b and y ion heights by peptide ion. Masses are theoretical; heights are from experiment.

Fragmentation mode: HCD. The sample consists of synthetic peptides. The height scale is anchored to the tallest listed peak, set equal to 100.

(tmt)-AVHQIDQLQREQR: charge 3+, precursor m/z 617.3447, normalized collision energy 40
175.119	100.0 "y1"
269.171	20.9 "b3²⁺"
294.664	3.0 "y4²⁺"
301.207	50.7 "b1"
303.178	74.6 "y2"
333.200	67.2 "b4²⁺"
358.694	3.0 "y5²⁺"
389.742	6.0 "b5²⁺"
400.276	77.6 "b2"
432.220	16.4 "y3"
447.256	28.4 "b6²⁺"
479.265	65.7 "y7²⁺"
511.285	19.4 "b7²⁺"
536.778	3.0 "y8²⁺"
537.335	89.6 "b3"
567.827	3.0 "b8²⁺"
588.321	3.0 "y4"
593.320	9.0 "y9²⁺"
657.350	11.9 "y10²⁺"
665.393	22.4 "b4"
709.907	10.4 "b10²⁺"
716.380	7.5 "y5"
725.879	16.4 "y11²⁺"
774.428	7.5 "b11²⁺"
775.413	11.9 "y12²⁺"
778.477	6.0 "b5"
838.458	13.4 "b12²⁺"
893.504	28.4 "b6"
957.522	14.9 "y7"
1021.563	4.5 "b7"
1072.549	4.5 "y8"
1185.633	4.5 "y9"
1313.692	3.0 "y10"

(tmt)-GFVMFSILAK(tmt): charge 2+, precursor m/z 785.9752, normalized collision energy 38
287.192	41.0 "b1"
376.276	100.0 "y1"
434.260	77.0 "b2"
447.313	66.0 "y2"
533.328	61.0 "b3"
560.397	71.0 "y3"
664.369	57.0 "b4"
673.481	28.0 "y4"
760.513	46.0 "y5"
811.437	39.0 "b5"
898.469	65.0 "b6"
907.581	35.0 "y6"
1011.553	34.0 "b7"
1038.622	25.0 "y7"
1124.638	21.0 "b8"
1137.690	10.0 "y8"
1195.675	13.0 "b9"

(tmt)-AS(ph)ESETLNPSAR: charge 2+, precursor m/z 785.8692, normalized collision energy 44
175.119	100.0 "y1"
246.156	17.0 "y2"
301.207	49.0 "b1"
329.188	5.0 "y6²⁺"
333.188	4.0 "y3"
430.241	61.0 "y4"
544.284	18.0 "y5"
597.248	4.0 "b3"
657.368	11.0 "y6"
758.416	29.0 "y7"
887.458	5.0 "y8"
974.490	19.0 "y9"
1103.533	8.0 "y10"
1141.498	3.0 "b8"

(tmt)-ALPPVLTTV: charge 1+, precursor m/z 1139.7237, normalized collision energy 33
301.207	40.0 "b1"
414.291	100.0 "b2"
511.344	12.0 "b3"
629.387	4.0 "y6"
707.465	18.0 "b5"
726.440	87.0 "y7"
820.549	13.0 "b6"
839.524	3.0 "y8"
921.597	6.0 "b7"
1022.645	2.0 "b8"

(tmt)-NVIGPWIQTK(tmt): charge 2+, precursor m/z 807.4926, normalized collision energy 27
344.213	35.0 "b1"
376.276	25.0 "y1"
443.282	85.0 "b2"
477.323	24.0 "y2"
501.303	3.0 "y6²⁺"
556.366	100.0 "b3"
605.382	35.0 "y3"
613.387	49.0 "b4"
718.466	18.0 "y4"
896.519	12.0 "b6"
904.545	4.0 "y5"
1001.598	33.0 "y6"
1009.603	15.0 "b7"
1058.620	68.0 "y7"
1137.662	10.0 "b8"
1171.704	33.0 "y8"
1238.709	5.0 "b9"

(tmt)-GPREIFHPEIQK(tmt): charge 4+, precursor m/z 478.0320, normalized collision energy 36
252.671	2.0 "y2²⁺"
270.676	3.0 "b3²⁺"
287.192	3.0 "b1"
309.213	2.0 "y3²⁺"
335.198	7.0 "b4²⁺"
356.205	6.0 "b7³⁺"
376.276	40.0 "y1"
391.740	7.0 "b5²⁺"
431.570	15.0 "b9³⁺"
465.274	40.0 "b6²⁺"
504.334	54.0 "y2"
533.803	100.0 "b7²⁺"
582.330	1.0 "b8²⁺"
617.418	48.0 "y3"
646.851	13.0 "b9²⁺"
669.388	2.0 "b4"
703.393	1.0 "b10²⁺"
746.461	17.0 "y4"
782.472	4.0 "b5"
843.514	5.0 "y5"
929.541	27.0 "b6"
1066.599	3.0 "b7"

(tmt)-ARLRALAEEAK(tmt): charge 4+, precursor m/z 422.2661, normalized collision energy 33
224.160	7.0 "y2²⁺"
229.158	4.0 "b2²⁺"
242.836	3.0 "b4³⁺"
266.515	4.0 "b5³⁺"
304.210	5.0 "b6³⁺"
327.889	10.0 "b7³⁺"
363.750	2.0 "b4²⁺"
370.903	60.0 "b8³⁺"
376.276	100.0 "y1"
399.269	3.0 "b5²⁺"
413.917	74.0 "b9³⁺"
437.596	16.0 "b10³⁺"
447.313	97.0 "y2"
455.811	7.0 "b6²⁺"
457.308	1.0 "b2"
491.330	12.0 "b7²⁺"
555.851	30.0 "b8²⁺"
576.355	22.0 "y3"
615.374	2.0 "y9²⁺"
620.372	22.0 "b9²⁺"
655.891	3.0 "b10²⁺"
705.398	3.0 "y4"

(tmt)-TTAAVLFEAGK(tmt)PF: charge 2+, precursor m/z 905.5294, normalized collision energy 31
263.139	4.0 "y2"
331.218	6.0 "b1"
432.266	5.0 "b2"
503.303	9.0 "b3"
574.340	16.0 "b4"
620.397	3.0 "y3"
673.408	21.0 "b5"
677.418	8.0 "y4"
748.456	11.0 "y5"
774.464	100.0 "b11²⁺"
786.492	15.0 "b6"
822.990	8.0 "b12²⁺"
877.498	9.0 "y6"
933.561	6.0 "b7"
1024.567	11.0 "y7"
1062.603	8.0 "b8"
1133.640	5.0 "b9"
1137.651	11.0 "y8"
1190.662	2.0 "b10"
1236.719	4.0 "y9"
1307.756	4.0 "y10"
1378.793	2.0 "y11"
1479.841	3.0 "y12"
1547.920	1.0 "b11"

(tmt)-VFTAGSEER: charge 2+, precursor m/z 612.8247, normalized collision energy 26
175.119	44.0 "y1"
304.162	100.0 "y2"
329.239	42.0 "b1"
433.204	2.0 "y3"
476.307	13.0 "b2"
520.236	1.0 "y4"
577.258	5.0 "y5"
577.355	9.0 "b3"
648.295	7.0 "y6"
648.392	10.0 "b4"
705.413	11.0 "b5"
749.342	13.0 "y7"
792.445	13.0 "b6"
896.411	51.0 "y8"
921.488	81.0 "b7"
1050.531	29.0 "b8"

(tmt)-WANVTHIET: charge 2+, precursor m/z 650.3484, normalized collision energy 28
249.108	1.0 "y2"
362.192	4.0 "y3"
469.756	100.0 "b6²⁺"
487.287	1.0 "b2"
499.251	6.0 "y4"
526.298	54.0 "b7²⁺"
590.819	74.0 "b8²⁺"
601.330	4.0 "b3"
700.398	9.0 "b4"
801.446	27.0 "b5"
938.505	10.0 "b6"

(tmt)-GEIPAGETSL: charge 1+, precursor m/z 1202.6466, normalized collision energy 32
287.192	5.0 "b1"
320.182	2.0 "y3"
416.234	99.0 "b2"
506.246	2.0 "y5"
529.318	100.0 "b3"
626.371	11.0 "b4"
674.336	35.0 "y7"
697.408	19.0 "b5"
754.430	8.0 "b6"
787.420	4.0 "y8"
883.472	24.0 "b7"
984.520	11.0 "b8"
1071.552	8.0 "b9"